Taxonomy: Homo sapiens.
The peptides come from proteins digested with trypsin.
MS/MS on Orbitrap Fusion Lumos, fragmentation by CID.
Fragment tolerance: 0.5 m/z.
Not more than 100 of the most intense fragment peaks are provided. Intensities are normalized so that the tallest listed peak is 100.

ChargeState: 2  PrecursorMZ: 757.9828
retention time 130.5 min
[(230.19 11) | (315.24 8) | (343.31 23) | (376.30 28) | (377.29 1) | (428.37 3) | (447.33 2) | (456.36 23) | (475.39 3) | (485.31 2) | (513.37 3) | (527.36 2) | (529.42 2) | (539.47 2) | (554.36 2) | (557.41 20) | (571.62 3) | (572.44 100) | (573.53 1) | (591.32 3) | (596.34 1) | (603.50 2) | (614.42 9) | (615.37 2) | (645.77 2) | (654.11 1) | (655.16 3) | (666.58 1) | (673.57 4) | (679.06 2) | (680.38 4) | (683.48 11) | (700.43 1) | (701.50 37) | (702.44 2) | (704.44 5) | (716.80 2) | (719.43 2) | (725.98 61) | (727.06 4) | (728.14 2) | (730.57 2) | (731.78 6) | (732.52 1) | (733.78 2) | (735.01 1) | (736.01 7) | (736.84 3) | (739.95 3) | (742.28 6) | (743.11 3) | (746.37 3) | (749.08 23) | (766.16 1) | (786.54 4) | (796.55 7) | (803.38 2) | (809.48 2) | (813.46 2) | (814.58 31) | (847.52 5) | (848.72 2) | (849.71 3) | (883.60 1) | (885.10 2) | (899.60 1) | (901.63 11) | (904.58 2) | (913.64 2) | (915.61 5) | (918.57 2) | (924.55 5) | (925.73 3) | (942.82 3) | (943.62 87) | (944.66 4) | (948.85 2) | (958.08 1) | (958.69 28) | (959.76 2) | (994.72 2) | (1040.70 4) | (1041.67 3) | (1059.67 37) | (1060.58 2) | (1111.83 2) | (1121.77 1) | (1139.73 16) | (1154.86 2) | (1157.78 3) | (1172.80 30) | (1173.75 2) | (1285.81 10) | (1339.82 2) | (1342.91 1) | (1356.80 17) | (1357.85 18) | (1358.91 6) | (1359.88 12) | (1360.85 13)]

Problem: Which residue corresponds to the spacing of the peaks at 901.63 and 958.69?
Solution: Difference 57.06, in line with glycine (G) (residue mass 57.02).

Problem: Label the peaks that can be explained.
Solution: a1 at 315.24, b1 at 343.31, y1 at 376.30, y1 M+1 at 377.29, a2 at 428.37, b2 at 456.36, y2 at 475.39, a3 at 529.42, y3-H2O at 554.36, b3 at 557.41, y3 at 572.44, y3 M+1 at 573.53, b4 at 614.42, b4 M+1 at 615.37, a5 at 673.57, b5-H2O or y4-H2O at 683.48, y4 or b5 at 701.50, p-H2O^2 at 749.08, a6 at 786.54, y5 at 814.58, y6 at 901.63, a7 at 915.61, b7 at 943.62, b7 M+1 at 944.66, y7 at 958.69, y7 M+1 at 959.76, b8 at 1040.70, y8 at 1059.67, y8 M+1 at 1060.58, a9 at 1111.83, b9 at 1139.73, y9 at 1172.80, y9 M+1 at 1173.75

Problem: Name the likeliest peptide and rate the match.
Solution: (+229.16)-LLTGSLEPVK(+229.16)
Reliability: 99%

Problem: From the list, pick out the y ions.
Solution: y1, y2, y3, y5, y6, y7, y8 and y9.

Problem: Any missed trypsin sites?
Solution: The peptide contains none.

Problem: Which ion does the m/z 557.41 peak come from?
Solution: m/z 557.41 corresponds to b3, i.e. the first 3 residues (LLT), charge 1+.